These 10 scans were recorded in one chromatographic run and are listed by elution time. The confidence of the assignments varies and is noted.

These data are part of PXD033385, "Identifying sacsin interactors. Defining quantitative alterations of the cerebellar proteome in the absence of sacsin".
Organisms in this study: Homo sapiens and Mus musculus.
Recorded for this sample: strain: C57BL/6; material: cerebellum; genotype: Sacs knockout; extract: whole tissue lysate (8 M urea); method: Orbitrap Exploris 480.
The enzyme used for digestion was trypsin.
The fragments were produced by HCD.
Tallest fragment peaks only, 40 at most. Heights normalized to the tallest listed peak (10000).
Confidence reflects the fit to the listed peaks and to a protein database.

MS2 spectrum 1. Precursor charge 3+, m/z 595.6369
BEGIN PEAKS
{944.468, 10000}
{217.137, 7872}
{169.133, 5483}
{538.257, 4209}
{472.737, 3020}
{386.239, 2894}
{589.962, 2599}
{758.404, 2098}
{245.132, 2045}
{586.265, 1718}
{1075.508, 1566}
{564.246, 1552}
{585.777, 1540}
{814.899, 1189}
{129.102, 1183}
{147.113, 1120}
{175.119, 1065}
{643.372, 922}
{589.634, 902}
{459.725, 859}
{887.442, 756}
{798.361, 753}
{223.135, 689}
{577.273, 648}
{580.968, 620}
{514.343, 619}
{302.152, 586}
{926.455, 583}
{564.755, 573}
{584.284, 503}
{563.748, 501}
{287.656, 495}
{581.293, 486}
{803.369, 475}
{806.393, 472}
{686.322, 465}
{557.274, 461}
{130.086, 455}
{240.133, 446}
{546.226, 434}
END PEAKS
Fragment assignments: {"y1 +R": 175.12, "y3 2+ +NR": 223.14, "y4 2+ +E": 287.66, "y7 2+ +NTE": 459.73, "y14 2+": 814.90, "y4-NH3": 557.27, "y5-NH3": 686.32, "y14-NH3 2+": 806.39, "parent-H2O 3+": 589.63, "parent-NH3 3+": 589.96}
Ranked matches: {"RLQSIGT(-h2o)ENTEENRR": "less likely", "RLQS(-h2o)IGTENTEENRR": "less likely", "RLQSIGTE(-h2o)NTEENRR": "less likely"}
The fragments leave the site open.

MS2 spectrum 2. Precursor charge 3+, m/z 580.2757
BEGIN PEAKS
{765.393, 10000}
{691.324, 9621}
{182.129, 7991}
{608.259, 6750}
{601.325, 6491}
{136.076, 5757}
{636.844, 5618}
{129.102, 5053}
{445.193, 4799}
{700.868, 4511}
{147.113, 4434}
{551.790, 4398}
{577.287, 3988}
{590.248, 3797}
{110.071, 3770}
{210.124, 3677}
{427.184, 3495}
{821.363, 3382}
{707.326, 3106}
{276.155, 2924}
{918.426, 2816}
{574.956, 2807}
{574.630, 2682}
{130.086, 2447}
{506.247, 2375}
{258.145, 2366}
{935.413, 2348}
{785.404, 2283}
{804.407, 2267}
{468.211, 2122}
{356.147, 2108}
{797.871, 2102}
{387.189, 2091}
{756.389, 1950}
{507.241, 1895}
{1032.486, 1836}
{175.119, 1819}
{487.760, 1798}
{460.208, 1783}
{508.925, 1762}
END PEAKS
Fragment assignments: {"y1 +K": 147.11, "y2 +E": 276.16, "y4 +TE": 506.25, "y5 +A": 577.29, "y6 +N": 691.32, "y7 +L": 804.41, "y9 +NN": 1032.49, "b4": 445.19, "b5 +Y": 608.26, "b6 +V": 707.33, "b7 +N": 821.36, "b8 +N": 935.41, "b8 2+": 468.21, "y1-H2O": 129.10, "y1-NH3": 130.09, "y2-H2O": 258.15, "y3-H2O": 387.19, "b3-H2O": 356.15, "b4-H2O": 427.18, "b5-H2O": 590.25, "immonium H": 110.07, "immonium Y": 136.08}
Ranked matches: {"(fo)-HHAAYVNNLNATEEK": "more likely than not"}

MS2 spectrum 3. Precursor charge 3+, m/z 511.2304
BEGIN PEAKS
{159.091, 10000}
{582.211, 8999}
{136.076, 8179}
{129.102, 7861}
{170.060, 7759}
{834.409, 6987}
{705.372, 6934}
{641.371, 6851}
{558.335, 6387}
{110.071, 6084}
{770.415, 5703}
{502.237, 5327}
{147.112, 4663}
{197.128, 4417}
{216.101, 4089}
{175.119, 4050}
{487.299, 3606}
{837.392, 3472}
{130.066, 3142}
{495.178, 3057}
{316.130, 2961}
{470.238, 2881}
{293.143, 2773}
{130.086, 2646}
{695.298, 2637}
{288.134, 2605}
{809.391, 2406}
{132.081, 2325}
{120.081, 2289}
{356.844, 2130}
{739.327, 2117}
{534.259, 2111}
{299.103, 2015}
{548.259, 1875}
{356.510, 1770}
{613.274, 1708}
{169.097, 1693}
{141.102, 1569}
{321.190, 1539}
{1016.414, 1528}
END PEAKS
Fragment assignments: {"y1 +R": 175.12, "y3 +C(cam)C(cam)": 495.18, "y4 +S": 582.21, "y5 +L": 695.30, "y8 +TGY": 1016.41, "b8": 837.39, "a2": 197.13, "a8": 809.39, "int. PGHTGY": 613.27, "immonium H": 110.07, "immonium Y": 136.08}
Ranked matches: {"(pyro)-ELPGHTGYLSC(cam)C(cam)R": "less likely"}

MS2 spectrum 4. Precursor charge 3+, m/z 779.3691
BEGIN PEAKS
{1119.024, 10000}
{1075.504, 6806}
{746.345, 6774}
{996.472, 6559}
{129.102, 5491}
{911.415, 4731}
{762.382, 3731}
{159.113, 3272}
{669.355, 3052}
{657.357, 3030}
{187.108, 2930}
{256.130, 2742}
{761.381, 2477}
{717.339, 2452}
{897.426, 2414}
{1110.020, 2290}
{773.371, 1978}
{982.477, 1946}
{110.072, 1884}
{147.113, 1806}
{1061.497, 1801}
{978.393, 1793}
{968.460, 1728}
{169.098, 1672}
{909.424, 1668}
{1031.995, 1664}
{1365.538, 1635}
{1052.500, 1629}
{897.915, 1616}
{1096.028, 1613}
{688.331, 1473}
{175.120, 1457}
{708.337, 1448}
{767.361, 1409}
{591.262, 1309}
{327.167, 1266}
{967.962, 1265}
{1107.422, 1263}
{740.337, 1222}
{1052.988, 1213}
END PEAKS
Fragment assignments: {"y1 +K": 147.11, "y5": 591.26, "y8 +EEE": 978.39, "y9 +E": 1107.42, "y11 +EE": 1365.54, "y15 2+": 911.42, "y16 2+ +L": 967.96, "y17 2+ +G": 996.47, "y18 2+ +A": 1032.00, "y18 3+": 688.33, "y19 2+ +S": 1075.50, "y19 3+": 717.34, "y20 2+ +S": 1119.02, "y20 3+": 746.35, "b2 +VS": 187.11, "y1-H2O": 129.10, "y20-H2O 2+": 1110.02, "b2-H2O": 169.10, "b3-H2O": 256.13, "b4-H2O": 327.17, "a2": 159.11, "parent-H2O 3+": 773.37, "y16 2+ isotope": 968.46}
Ranked matches: {"VSSAGLSLKKEEEEEEEEAS(fo)K": "highly likely"}
Source protein: Alpha-internexin (Ina, P46660) | Order taken from the database: S7-K10, E17-S20

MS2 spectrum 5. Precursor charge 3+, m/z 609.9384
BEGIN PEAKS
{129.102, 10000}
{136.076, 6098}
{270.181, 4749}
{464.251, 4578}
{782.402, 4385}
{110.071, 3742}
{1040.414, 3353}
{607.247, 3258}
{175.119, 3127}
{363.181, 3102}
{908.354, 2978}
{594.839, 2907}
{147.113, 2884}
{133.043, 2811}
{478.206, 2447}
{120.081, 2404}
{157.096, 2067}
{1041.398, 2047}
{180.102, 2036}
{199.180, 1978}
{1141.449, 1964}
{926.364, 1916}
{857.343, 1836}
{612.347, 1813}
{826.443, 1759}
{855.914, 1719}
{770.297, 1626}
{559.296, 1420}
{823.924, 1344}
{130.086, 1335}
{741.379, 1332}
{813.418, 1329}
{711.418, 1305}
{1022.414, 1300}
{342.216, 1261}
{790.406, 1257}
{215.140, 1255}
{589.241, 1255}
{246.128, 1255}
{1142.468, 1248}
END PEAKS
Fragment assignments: {"y1 +R": 175.12, "y3 +MG": 363.18, "y4 +D": 478.21, "y5 +E": 607.25, "y7 +SY": 857.34, "y8 +S(-h2o)": 926.36, "y9 +N": 1040.41, "y10 +T": 1141.45, "b2 +VG": 157.10, "b3 +L": 270.18, "y5-H2O": 589.24, "y8-H2O": 908.35, "a2": 129.10, "immonium C(cam)": 133.04, "immonium Y": 136.08}
Ranked matches: {"VGLIGSC(cam)TNS(-h2o)SYEDMGR": "highly likely"}
Order taken from the database: V1-G2, I4-C7, S11-Y12, M15-G16

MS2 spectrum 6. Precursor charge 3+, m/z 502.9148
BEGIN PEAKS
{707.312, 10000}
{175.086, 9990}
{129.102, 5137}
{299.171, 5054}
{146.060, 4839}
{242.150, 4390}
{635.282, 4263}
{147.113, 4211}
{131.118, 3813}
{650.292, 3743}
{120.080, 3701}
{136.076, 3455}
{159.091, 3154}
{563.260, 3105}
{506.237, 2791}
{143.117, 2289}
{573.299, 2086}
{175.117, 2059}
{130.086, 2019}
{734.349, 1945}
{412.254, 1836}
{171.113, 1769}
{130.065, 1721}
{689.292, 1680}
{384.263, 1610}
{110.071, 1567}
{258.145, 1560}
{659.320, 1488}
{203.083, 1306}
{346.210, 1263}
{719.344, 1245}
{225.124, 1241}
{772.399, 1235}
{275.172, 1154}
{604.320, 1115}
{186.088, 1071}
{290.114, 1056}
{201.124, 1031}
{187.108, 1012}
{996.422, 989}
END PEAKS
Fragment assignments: {"y1 +K": 147.11, "y2 +Q": 275.17, "y3 +A": 346.21, "y4 +C(cam)": 506.24, "y5 +G": 563.26, "y6 +S": 650.29, "y7 +G": 707.31, "y9 +SW(ox)": 996.42, "b2 +LQ": 242.15, "b3 +G": 299.17, "b4 +I": 412.25, "y1-H2O": 129.10, "y1-NH3": 130.09, "y2-NH3": 258.15, "b2-NH3": 225.12, "a4": 384.26, "int. GI-CO": 143.12, "int. GI": 171.11, "int. QG": 186.09, "int. VS": 187.11, "int. SW(ox)": 290.11, "immonium W": 159.09}
Ranked matches: {"LQGIVSW(ox)GSGC(cam)AQK": "more likely than not"}

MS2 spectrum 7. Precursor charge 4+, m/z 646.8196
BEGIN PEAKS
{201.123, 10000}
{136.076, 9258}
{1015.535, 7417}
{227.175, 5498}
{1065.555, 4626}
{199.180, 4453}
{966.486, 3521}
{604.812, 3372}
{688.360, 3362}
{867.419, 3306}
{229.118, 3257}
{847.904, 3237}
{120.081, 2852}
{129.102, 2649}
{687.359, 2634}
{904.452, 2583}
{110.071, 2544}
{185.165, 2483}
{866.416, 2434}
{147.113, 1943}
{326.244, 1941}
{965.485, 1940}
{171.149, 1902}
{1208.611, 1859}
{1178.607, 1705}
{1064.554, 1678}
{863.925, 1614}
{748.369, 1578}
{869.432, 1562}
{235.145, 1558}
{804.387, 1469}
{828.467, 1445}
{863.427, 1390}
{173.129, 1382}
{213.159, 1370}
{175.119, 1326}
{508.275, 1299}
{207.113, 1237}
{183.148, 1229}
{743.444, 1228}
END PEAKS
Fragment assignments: {"y1 +K": 147.11, "y6": 748.37, "y9 +PGI": 1015.54, "y9 2+": 508.28, "y10 +Y": 1178.61, "y15 2+": 804.39, "y16 2+ +S": 847.90, "y17 2+ +L": 904.45, "b2 +DL": 229.12, "y1-H2O": 129.10, "a2": 201.12, "immonium Y": 136.08}
Ranked matches: {"DLYANTVLSGGT(-h2o)TMYPGIADRMQK": "less likely", "DLYANTVLSGGT(-h2o)TMYPGLADRMQK": "less likely", "DLYANTVLSGGTT(-h2o)MYPGIADRMQK": "less likely"}

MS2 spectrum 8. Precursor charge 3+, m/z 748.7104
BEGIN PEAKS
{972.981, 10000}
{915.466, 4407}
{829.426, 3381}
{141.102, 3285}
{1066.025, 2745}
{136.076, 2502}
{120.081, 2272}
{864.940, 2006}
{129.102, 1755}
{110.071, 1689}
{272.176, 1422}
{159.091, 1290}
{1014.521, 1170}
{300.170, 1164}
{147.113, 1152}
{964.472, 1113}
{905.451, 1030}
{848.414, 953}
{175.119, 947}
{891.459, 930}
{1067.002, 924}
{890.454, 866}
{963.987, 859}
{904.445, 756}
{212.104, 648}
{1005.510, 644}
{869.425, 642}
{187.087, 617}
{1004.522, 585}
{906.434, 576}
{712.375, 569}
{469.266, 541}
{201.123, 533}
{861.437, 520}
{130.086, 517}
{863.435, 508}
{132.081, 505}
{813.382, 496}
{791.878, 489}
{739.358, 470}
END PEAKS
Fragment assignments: {"y1 +R": 175.12, "y6": 712.38, "y14 2+": 829.43, "y15 2+ +A": 864.94, "y16 2+ +T": 915.47, "y17 2+ +D": 972.98, "y18 2+ +W": 1066.03, "b2 +IW": 300.17, "y17-H2O 2+": 963.99, "y17-NH3 2+": 964.47, "a2": 272.18, "int. SL": 201.12, "immonium F": 120.08, "immonium Y": 136.08, "immonium W": 159.09}
Ranked matches: {"IWDTAGQERFQSLGVAFYR": "highly likely"}
Source protein: Ras-related protein Rab-7a (RAB7A, P51149) | Order taken from the database: G6-L13, G14-Y18

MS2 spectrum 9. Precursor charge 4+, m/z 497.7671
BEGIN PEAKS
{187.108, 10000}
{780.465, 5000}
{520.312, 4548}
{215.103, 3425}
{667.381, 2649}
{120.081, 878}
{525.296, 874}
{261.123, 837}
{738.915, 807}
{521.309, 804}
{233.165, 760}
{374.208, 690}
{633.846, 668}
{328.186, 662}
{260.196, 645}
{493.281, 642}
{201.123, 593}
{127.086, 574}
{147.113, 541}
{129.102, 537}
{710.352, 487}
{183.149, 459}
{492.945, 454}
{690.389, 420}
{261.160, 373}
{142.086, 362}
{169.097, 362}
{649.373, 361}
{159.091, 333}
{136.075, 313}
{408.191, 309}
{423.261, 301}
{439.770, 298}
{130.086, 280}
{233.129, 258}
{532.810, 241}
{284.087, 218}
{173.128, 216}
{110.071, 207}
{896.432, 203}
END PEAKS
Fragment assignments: {"y7 2+": 439.77, "y8 2+ +W": 532.81, "y9 2+ +W(ox)": 633.85, "y10 2+ +L": 690.39, "y11 2+ +P": 738.92, "y11 3+": 492.95, "y12 3+ +P": 525.30, "b3-H2O": 284.09, "immonium H": 110.07, "immonium W": 159.09, "y11 3+ isotope": 493.28}
Ranked matches: {"EGDLPPLW(ox)WHIVTRPR": "less likely"}

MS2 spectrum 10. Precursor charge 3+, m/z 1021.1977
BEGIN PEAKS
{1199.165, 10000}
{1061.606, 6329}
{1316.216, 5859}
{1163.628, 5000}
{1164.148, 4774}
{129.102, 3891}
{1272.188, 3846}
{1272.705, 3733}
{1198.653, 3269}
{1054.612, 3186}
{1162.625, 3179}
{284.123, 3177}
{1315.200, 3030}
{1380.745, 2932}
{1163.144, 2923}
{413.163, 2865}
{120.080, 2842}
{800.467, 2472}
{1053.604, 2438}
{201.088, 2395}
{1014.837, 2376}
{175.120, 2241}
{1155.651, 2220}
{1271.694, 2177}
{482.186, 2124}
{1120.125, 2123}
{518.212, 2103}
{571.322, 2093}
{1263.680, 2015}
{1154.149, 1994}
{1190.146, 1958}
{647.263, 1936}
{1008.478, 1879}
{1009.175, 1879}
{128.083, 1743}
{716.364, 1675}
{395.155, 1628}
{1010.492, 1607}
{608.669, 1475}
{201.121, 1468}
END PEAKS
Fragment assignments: {"y1 +R": 175.12, "y5": 571.32, "y7 +TK": 800.47, "y20 2+": 1120.13, "y22 2+ +AS": 1199.17, "y23 2+ +F": 1272.71, "y24 2+ +S": 1316.22, "y25 2+ +E": 1380.75, "b2 +EA": 201.09, "b5 +TES": 518.21, "y19-H2O 2+": 1053.60, "b3-H2O": 284.12, "immonium F": 120.08}
Ranked matches: {"EATESFASDP(ox)ILYRPVAVALDTKGPEIR": "less likely", "EATESFASDPILYRP(ox)VAVALDTKGPEIR": "less likely"}
The fragments leave the site open.